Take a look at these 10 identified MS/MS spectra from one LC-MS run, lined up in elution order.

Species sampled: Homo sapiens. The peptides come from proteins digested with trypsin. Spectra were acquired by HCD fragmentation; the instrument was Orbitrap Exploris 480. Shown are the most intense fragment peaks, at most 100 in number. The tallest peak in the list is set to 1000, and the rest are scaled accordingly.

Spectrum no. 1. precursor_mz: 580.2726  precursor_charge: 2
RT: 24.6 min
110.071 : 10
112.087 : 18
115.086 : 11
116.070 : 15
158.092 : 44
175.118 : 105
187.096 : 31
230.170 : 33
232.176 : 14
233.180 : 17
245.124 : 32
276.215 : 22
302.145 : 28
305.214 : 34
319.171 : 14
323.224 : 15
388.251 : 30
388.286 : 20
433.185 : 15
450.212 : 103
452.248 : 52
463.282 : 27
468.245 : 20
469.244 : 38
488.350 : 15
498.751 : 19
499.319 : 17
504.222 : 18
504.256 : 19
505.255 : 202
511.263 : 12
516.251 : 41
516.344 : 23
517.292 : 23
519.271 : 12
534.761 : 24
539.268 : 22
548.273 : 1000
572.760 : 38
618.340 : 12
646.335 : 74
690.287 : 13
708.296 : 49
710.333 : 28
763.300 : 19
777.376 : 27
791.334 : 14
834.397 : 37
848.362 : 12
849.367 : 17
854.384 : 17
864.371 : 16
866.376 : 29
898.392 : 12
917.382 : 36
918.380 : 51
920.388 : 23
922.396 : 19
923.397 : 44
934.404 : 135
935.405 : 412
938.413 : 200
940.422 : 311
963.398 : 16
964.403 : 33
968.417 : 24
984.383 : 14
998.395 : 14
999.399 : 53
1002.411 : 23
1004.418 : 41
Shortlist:
1) (tmtpro)-M(ox)EEMGSR - 90%
What each peak is: {"112.087": "immonium R-17", "158.092": "y1-17", "175.118": "y1", "245.124": "y2-17", "302.145": "y3-17", "305.214": "cleaved tag", "319.171": "y3", "433.185": "y4-17", "450.212": "y4", "452.248": "b1", "517.292": "b2-64", "548.273": "prec-64^2", "646.335": "b3-64", "690.287": "y6-18", "708.296": "y6", "710.333": "b3", "777.376": "b4-64", "834.397": "b5-64", "898.392": "b5"}

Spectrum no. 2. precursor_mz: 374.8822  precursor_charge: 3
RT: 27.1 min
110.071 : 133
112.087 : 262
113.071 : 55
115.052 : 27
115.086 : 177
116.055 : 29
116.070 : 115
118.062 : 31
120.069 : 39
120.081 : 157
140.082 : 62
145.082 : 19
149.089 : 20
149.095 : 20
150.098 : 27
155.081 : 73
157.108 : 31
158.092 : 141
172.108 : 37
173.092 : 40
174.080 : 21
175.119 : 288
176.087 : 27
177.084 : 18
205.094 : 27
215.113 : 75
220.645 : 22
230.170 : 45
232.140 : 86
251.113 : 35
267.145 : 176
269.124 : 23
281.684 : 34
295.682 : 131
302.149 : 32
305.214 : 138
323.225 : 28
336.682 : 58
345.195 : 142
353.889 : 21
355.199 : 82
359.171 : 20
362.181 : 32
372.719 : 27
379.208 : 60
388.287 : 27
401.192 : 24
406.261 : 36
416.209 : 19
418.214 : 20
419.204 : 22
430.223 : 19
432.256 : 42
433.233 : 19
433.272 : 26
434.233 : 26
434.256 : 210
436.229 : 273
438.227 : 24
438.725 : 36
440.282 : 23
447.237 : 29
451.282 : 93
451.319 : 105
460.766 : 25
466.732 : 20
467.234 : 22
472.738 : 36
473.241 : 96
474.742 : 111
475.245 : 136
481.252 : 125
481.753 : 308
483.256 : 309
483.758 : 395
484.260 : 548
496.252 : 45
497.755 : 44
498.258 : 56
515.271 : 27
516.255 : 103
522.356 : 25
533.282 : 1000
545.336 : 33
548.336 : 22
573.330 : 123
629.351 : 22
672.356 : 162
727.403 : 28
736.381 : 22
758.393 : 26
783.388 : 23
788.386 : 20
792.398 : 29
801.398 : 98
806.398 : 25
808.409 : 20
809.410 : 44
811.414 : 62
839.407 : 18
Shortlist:
1) (tmtpro)-ERPGFGR - 99%
What each peak is: {"112.087": "immonium R-17", "120.081": "immonium F", "157.108": "y1-18", "158.092": "y1-17", "175.119": "y1", "215.113": "y2-17", "232.140": "y2", "267.145": "y5^2", "295.682": "b2^2", "302.149": "int(PGF)", "305.214": "cleaved tag", "336.682": "y6-17^2", "345.195": "y6^2", "359.171": "int(PGFG)", "362.181": "y3-17", "372.719": "b4^2", "379.208": "y3", "406.261": "a1", "419.204": "y4-17", "434.256": "b1", "436.229": "y4", "516.255": "y5-17", "533.282": "y5", "573.330": "b2-17", "672.356": "y6-17", "727.403": "b4-17"}

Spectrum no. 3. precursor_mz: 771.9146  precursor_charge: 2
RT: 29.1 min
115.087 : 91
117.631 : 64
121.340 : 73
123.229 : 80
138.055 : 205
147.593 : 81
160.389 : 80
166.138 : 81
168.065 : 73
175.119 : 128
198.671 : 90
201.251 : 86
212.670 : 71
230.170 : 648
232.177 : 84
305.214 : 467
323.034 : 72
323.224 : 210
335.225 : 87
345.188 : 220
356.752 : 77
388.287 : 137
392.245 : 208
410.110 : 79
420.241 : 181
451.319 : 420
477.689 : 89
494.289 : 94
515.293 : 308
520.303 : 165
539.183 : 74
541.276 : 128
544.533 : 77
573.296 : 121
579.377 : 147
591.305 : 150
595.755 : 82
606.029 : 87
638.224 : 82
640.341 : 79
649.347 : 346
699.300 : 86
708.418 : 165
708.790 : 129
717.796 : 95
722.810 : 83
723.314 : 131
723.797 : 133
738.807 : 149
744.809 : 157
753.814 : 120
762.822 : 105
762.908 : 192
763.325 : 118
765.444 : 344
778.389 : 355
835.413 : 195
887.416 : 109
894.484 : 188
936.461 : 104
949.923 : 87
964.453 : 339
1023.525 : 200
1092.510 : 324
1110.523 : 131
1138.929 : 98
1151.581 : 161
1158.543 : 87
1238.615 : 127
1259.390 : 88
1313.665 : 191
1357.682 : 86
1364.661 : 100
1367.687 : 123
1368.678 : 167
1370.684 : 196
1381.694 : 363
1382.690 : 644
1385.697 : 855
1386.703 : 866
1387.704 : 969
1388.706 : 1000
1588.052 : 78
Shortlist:
1) (tmtpro)-SQEEGEQK(tmtpro) - 99%
What each peak is: {"305.214": "cleaved tag", "392.245": "b1", "451.319": "y1", "520.303": "b2", "579.377": "y2", "649.347": "b3", "708.418": "y3", "762.908": "prec-18^2", "765.444": "y4", "778.389": "b4", "835.413": "b5", "894.484": "y5", "936.461": "a6", "964.453": "b6", "1023.525": "y6", "1092.510": "b7", "1151.581": "y7"}

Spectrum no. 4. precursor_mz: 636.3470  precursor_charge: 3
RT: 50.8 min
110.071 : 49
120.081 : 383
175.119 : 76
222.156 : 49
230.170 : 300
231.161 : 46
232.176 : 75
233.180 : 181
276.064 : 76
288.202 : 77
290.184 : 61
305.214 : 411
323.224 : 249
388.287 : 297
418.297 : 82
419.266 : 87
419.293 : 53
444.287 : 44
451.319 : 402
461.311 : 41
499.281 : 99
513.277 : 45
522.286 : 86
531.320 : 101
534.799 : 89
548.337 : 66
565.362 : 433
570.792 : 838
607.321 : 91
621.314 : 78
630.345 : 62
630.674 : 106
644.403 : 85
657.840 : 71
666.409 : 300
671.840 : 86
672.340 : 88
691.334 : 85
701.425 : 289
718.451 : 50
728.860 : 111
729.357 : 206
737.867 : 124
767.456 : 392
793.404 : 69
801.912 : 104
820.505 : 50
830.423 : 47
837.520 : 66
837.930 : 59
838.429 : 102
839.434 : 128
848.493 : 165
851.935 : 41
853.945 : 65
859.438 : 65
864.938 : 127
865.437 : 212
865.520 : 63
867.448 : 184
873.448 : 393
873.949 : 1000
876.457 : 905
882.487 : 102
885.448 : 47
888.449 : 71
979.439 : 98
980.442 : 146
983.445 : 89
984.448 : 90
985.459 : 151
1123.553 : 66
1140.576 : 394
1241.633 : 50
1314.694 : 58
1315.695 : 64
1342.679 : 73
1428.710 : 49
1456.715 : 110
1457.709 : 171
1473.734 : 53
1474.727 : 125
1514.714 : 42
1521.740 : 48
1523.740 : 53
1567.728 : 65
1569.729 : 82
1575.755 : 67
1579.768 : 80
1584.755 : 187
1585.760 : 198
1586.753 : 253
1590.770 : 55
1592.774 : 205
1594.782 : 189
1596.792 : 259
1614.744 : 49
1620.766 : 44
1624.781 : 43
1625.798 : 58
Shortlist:
1) (tmtpro)-RSLGFC(cam)DTTNK(tmtpro) - 99%
What each peak is: {"120.081": "immonium F", "231.161": "b1^2", "305.214": "cleaved tag", "451.319": "y1", "461.311": "b1", "513.277": "b6^2", "531.320": "b2-17", "565.362": "y2", "570.792": "b7^2", "621.314": "b8^2", "630.345": "prec-18^3", "630.674": "prec-17^3", "644.403": "b3-17", "666.409": "y3", "671.840": "b9^2", "672.340": "b9^2 M+1", "701.425": "b4-17", "718.451": "b4", "728.860": "b10^2", "767.456": "y4", "837.520": "a5", "848.493": "b5-17", "865.520": "b5", "882.487": "y5", "1123.553": "b7-17", "1140.576": "b7", "1241.633": "b8", "1342.679": "b9", "1428.710": "y10-18", "1456.715": "b10", "1457.709": "b10 M+1"}

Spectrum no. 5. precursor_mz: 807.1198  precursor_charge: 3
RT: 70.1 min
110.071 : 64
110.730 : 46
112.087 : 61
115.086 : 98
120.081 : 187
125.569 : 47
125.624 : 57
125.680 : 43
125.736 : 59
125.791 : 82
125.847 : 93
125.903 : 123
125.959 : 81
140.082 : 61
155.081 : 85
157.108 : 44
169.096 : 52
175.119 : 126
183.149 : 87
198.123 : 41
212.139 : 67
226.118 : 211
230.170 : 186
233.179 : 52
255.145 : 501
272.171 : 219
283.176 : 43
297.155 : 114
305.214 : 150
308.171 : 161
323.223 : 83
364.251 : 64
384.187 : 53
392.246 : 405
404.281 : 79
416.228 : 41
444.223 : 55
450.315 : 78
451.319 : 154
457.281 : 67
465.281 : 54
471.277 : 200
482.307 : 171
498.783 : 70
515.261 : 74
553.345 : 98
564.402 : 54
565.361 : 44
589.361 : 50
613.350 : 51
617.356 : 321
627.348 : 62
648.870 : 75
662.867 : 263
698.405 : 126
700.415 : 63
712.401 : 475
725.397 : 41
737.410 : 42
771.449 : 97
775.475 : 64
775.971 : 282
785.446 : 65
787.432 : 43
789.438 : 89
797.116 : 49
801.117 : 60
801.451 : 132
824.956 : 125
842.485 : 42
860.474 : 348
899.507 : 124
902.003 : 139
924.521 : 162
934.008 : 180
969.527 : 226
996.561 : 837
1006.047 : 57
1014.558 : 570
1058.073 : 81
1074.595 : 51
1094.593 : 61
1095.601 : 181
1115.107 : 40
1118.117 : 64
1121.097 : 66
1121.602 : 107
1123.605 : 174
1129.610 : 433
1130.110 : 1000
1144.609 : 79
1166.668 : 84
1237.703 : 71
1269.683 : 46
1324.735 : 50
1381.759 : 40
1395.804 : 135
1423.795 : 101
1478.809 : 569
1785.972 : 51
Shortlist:
1) (tmtpro)-SPQPARPGSAAVPGAAFAPIPR - 99%
What each peak is: {"112.087": "immonium R-17", "120.081": "immonium F", "155.081": "int(PG)", "157.108": "y1-18", "169.096": "int(PA)", "175.119": "y1", "198.123": "int(PQ-28)", "226.118": "int(PQ)", "255.145": "y2-17", "272.171": "y2", "297.155": "int(QPA)", "305.214": "cleaved tag", "364.251": "a1", "384.187": "int(PGSAA)", "392.246": "b1", "444.223": "int(PGAAF)", "465.281": "y4-17", "471.277": "b6^2", "482.307": "y4", "498.783": "y10^2", "515.261": "int(PGAAFA)", "553.345": "y5", "589.361": "a3", "617.356": "b3", "627.348": "b10^2", "662.867": "b11^2", "700.415": "y6", "712.401": "b12^2", "771.449": "y7", "785.446": "b5", "789.438": "b14^2", "801.117": "prec-18^3", "801.451": "prec-17^3", "824.956": "b15^2", "842.485": "y8", "860.474": "b16^2", "899.507": "y9", "902.003": "y19^2", "924.521": "b6-17", "934.008": "b17^2", "969.527": "b18^2", "996.561": "y10", "1006.047": "y21-17^2", "1014.558": "y21^2", "1074.595": "b20^2", "1166.668": "y12", "1237.703": "y13", "1324.735": "b11", "1381.759": "y15", "1395.804": "a12", "1423.795": "b12", "1478.809": "y16", "1785.972": "y19-17"}

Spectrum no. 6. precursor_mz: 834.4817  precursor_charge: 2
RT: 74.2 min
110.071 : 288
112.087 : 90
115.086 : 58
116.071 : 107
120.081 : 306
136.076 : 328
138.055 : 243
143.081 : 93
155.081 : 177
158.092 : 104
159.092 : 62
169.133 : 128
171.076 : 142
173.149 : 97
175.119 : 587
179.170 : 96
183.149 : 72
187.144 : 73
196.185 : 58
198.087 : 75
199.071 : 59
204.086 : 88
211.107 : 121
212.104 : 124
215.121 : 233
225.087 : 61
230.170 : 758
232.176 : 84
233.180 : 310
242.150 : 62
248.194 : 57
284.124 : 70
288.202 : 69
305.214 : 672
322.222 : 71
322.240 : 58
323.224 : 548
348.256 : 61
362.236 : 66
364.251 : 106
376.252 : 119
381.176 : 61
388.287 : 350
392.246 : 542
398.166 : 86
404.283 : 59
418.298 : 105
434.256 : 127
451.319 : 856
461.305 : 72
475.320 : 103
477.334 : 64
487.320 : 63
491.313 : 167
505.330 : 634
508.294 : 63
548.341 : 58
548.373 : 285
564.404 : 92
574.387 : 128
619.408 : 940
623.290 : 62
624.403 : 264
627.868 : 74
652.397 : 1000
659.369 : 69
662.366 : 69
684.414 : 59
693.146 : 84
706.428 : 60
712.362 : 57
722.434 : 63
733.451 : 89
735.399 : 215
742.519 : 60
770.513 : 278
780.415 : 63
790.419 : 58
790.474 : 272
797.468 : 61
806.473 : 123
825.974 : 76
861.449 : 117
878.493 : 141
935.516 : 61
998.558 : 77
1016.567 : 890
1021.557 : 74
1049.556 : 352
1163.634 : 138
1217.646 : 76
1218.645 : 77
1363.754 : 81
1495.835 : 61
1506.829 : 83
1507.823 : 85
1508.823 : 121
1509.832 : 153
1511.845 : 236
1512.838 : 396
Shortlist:
1) (tmtpro)-SLFPEGNPAK(tmtpro) - 99%
What each peak is: {"120.081": "immonium F", "284.124": "int(PEG)", "305.214": "cleaved tag", "364.251": "a1", "392.246": "b1", "398.166": "int(PEGN)", "451.319": "y1", "477.334": "a2", "487.320": "b2-18", "505.330": "b2", "619.408": "y3", "624.403": "a3", "652.397": "b3", "733.451": "y4", "790.474": "y5", "825.974": "prec-17^2", "878.493": "b5", "935.516": "b6", "998.558": "y7-18", "1016.567": "y7", "1021.557": "a7", "1049.556": "b7", "1163.634": "y8", "1217.646": "b9", "1218.645": "b9 M+1"}

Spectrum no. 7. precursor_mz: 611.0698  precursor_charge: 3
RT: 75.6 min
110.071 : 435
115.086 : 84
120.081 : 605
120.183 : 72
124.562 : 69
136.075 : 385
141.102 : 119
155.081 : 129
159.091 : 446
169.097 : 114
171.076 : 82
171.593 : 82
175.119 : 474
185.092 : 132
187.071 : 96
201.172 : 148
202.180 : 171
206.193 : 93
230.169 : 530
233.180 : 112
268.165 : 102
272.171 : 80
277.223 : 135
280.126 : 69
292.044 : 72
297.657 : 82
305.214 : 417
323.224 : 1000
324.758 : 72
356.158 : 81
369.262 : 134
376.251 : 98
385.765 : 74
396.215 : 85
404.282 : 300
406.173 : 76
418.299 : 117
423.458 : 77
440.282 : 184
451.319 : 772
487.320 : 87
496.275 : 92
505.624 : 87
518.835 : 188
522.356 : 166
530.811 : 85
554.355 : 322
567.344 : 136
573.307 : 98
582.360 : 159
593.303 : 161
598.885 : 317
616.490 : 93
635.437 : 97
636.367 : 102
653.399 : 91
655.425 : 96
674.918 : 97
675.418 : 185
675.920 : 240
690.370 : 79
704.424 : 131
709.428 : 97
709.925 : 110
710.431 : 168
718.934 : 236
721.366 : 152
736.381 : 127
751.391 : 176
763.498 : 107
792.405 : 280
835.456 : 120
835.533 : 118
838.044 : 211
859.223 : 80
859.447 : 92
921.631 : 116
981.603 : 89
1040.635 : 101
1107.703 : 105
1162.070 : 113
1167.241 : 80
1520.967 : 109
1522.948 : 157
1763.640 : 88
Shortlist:
1) (tmtpro)-K(tmtpro)IAFQLAK(tmtpro) - 99%
What each peak is: {"120.081": "immonium F", "305.214": "cleaved tag", "369.262": "b1^2", "451.319": "y1", "522.356": "y2", "598.885": "b5^2", "635.437": "y3", "655.425": "b6^2", "763.498": "y4", "921.631": "b3", "981.603": "y6"}

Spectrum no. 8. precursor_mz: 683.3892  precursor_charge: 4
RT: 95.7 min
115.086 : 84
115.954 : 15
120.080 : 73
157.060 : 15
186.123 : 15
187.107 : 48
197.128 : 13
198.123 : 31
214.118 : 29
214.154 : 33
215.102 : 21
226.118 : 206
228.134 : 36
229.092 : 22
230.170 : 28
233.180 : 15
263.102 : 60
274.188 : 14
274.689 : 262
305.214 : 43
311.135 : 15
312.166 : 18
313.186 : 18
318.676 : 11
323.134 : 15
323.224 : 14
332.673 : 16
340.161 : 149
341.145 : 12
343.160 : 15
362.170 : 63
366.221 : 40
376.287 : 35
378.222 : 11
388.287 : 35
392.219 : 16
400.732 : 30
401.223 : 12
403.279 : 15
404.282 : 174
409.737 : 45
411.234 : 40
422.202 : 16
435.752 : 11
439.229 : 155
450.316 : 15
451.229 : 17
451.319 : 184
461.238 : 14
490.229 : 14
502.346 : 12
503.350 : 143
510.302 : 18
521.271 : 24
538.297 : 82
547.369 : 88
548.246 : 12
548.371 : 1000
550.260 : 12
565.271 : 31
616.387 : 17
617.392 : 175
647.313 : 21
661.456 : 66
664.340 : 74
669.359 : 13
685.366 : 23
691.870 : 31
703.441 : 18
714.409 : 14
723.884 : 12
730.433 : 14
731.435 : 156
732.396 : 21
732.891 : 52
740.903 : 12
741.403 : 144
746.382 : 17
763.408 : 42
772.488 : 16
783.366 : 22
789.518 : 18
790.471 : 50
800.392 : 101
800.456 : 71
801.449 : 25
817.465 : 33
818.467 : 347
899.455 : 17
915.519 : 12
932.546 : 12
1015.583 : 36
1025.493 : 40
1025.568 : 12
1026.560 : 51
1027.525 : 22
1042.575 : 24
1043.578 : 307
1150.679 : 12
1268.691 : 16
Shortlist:
1) (tmtpro)-VVNNSPQPQNVVFDVQIPK(tmtpro) - 99%
What each peak is: {"120.080": "immonium F", "186.123": "int(VN-28)", "187.107": "int(DV-28)", "198.123": "int(PQ-28)", "214.118": "int(VN)", "215.102": "int(DV)", "226.118": "int(PQ)", "228.134": "int(VQ)", "229.092": "int(NN)", "263.102": "int(FD)", "274.689": "y2^2", "305.214": "cleaved tag", "313.186": "int(NVV)", "340.161": "int(PQN)", "343.160": "int(DVQ)", "362.170": "int(VFD)", "376.287": "a1", "404.282": "b1", "439.229": "int(PQNV)", "451.229": "int(PQPQ)", "451.319": "y1", "461.238": "int(VVFD)", "490.229": "int(FDVQ)", "503.350": "b2", "538.297": "int(PQNVV)", "548.371": "y2", "565.271": "int(PQPQN)", "617.392": "b3", "661.456": "y3", "664.340": "int(PQPQNV)", "685.366": "int(PQNVVF)", "703.441": "a4", "714.409": "b4-17", "731.435": "b4", "772.488": "y4-17", "789.518": "y4", "790.471": "a5", "800.456": "b5-18", "818.467": "b5", "915.519": "b6", "1015.583": "a7", "1025.568": "b7-18", "1026.560": "b7-17", "1043.578": "b7", "1150.679": "y7", "1268.691": "b9"}

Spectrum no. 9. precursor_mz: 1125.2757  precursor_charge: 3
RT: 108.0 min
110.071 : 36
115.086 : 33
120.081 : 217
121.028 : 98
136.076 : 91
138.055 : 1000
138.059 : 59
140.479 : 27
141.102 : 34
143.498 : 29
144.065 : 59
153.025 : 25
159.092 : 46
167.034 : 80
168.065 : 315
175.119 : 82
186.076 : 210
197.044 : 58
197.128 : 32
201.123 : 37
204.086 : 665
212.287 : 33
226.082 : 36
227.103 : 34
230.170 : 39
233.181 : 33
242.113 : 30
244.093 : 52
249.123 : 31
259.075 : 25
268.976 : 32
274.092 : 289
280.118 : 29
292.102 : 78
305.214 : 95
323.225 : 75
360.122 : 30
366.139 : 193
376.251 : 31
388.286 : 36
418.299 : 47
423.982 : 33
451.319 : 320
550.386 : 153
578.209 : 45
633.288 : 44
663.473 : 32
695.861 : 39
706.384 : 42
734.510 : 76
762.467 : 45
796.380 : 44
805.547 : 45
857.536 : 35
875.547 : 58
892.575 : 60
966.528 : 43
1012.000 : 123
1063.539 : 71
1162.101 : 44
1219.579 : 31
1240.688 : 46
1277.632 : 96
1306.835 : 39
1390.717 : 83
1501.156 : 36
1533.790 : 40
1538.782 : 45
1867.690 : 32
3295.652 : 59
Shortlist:
1) (tmtpro)-AGWSLEDVDIFEINEAFAAVSAAIVK(tmtpro) - 90%
What each peak is: {"120.081": "immonium F", "159.092": "immonium W", "305.214": "cleaved tag", "376.251": "b1", "451.319": "y1", "550.386": "y2", "663.473": "y3", "706.384": "b4", "734.510": "y4", "805.547": "y5", "875.547": "y6-17", "892.575": "y6", "1063.539": "b7", "1277.632": "b9", "1390.717": "b10"}

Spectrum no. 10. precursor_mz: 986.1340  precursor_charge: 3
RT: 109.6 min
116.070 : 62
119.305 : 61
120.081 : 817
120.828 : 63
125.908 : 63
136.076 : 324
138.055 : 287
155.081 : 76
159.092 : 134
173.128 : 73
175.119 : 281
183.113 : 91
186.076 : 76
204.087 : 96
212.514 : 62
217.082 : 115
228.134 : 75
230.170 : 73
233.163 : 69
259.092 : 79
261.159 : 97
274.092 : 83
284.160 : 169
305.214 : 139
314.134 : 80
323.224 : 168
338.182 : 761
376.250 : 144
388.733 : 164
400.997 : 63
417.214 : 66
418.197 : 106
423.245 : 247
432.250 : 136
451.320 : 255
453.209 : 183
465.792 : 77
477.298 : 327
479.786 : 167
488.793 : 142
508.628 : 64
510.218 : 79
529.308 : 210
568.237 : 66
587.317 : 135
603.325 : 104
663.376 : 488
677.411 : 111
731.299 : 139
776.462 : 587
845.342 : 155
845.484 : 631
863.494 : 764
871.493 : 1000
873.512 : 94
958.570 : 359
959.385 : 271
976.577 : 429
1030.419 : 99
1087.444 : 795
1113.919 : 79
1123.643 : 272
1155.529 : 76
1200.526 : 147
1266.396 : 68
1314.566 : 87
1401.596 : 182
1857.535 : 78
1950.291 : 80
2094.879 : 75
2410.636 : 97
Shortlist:
1) (tmtpro)-ATWLSLFSSEESNLGANNYDDYR - 99%
What each peak is: {"120.081": "immonium F", "136.076": "immonium Y", "159.092": "immonium W", "175.119": "y1", "217.082": "int(SE)", "228.134": "int(NL)", "233.163": "int(LF-28)", "259.092": "int(EE)", "261.159": "int(LF)", "305.214": "cleaved tag", "338.182": "y2", "376.250": "b1", "453.209": "y3", "477.298": "b2", "568.237": "y4", "663.376": "b3", "731.299": "y5", "776.462": "b4", "845.342": "y6", "845.484": "b5-18", "863.494": "b5", "958.570": "b6-18", "959.385": "y7", "976.577": "b6", "1030.419": "y8", "1087.444": "y9", "1123.643": "b7", "1200.526": "y10", "1314.566": "y11", "1401.596": "y12"}